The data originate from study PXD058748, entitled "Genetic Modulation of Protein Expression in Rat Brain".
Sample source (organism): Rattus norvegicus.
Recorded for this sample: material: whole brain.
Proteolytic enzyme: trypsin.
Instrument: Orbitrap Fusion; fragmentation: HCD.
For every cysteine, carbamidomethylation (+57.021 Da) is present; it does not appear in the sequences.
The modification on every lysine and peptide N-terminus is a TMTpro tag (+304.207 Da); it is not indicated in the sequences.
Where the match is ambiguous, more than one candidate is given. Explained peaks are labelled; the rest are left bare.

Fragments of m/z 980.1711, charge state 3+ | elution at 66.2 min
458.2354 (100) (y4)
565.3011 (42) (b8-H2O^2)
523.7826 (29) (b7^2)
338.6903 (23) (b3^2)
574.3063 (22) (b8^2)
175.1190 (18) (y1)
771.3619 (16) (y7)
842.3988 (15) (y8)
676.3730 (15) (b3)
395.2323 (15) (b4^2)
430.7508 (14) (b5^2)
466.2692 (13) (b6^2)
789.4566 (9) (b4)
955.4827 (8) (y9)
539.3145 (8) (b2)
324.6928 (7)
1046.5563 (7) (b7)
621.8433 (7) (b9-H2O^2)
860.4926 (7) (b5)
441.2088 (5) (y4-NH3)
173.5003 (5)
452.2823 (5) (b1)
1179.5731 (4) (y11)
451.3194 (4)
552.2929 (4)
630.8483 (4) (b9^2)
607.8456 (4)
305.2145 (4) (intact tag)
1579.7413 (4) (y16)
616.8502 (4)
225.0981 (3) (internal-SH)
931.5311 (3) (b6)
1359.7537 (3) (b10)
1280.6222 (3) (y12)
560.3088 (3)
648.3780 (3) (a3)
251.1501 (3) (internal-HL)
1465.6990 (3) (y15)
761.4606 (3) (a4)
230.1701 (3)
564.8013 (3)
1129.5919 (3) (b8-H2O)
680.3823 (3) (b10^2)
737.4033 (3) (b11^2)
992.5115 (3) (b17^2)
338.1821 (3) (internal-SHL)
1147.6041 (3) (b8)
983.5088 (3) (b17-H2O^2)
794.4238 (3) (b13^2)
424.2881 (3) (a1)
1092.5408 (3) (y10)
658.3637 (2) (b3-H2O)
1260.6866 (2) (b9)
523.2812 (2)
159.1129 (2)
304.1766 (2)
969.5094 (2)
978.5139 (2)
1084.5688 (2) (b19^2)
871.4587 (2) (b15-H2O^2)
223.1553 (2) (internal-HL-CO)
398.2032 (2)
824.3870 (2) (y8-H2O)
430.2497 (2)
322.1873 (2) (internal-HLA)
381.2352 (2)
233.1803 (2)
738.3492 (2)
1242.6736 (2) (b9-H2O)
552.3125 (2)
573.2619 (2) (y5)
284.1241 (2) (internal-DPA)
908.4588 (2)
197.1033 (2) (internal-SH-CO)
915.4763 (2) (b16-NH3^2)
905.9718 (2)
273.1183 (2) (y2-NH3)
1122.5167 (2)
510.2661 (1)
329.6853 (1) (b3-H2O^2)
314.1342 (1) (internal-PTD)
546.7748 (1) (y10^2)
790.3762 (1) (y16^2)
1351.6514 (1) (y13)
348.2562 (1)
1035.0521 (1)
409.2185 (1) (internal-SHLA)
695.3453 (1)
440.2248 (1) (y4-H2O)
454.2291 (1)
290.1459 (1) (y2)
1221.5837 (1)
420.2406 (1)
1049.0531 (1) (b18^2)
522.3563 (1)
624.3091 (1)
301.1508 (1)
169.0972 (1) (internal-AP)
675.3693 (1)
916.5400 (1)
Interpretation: FSHLAADTIVNGGATSHLAPTDPADR (0.99)
Modified residues: only the fixed ones; Elemental formula: C121[13C]7H201N35[15N]2O42; Bonds covered: 22 of 25; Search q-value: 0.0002; Residues the ladder does not order: P20-T21, P23-A24